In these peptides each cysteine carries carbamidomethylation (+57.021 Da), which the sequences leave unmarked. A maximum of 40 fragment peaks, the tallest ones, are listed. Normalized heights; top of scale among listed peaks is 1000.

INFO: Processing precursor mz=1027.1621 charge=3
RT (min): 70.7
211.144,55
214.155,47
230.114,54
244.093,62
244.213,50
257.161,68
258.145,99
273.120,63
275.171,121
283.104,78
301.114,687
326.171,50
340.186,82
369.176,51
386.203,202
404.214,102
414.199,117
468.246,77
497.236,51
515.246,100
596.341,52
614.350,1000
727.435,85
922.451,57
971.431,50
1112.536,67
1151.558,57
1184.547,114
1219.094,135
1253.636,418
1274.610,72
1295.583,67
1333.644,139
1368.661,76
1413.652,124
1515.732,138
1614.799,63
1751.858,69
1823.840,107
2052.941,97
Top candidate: GDQITQGGVTWNAHVFDPEGNEIPIEQK (99%)
Modified residues: none; Chemical formula: C135H203N37O46; Theoretical neutral mass: 3078.4683 Da; Precursor mass error: -1.2 ppm; Share of listed intensity explained: 85%; Bond coverage: 15 of 27; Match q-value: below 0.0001; Organism: Entamoeba histolytica; Order not fixed by the main ion series: G1-Q3, G7-V9, T10-A13, P18-E19, G20-E22, P24-I25, Q27-K28
Explained peaks: 275.17 y2, 404.21 y3, 614.35 y5, 727.44 y6, 1253.64 y11, 1368.66 y12, 1515.73 y13, 1614.80 y14, 1751.86 y15, 1112.54 y19^2+, 1219.09 y22^2+, 1333.64 y24^2+, 301.11 b3, 414.20 b4, 515.25 b5, 2052.94 b19, 257.16 y2-H2O, 258.15 y2-NH3, 386.20 y3-H2O, 596.34 y5-H2O, 1274.61 y23-NH3^2+, 283.10 b3-H2O, 497.24 b5-H2O, 273.12 a3, 211.14 int(IP), 230.11 int(TQ), 244.09 int(DQ), 340.19 int(EIP), 468.25 int(PIEQ)

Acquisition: The biological material was derived from Entamoeba histolytica HM-1:IMSS. Recorded for this sample: strain: HM-1:IMSS; material: trophozoites; genotype: empty vector (pEhEx-HA mock); treatment: DSP crosslinking; medium: BIS medium; extract: anti-HA co-immunoprecipitation eluate. Protein cleavage by trypsin. Instrument: Orbitrap Fusion Lumos.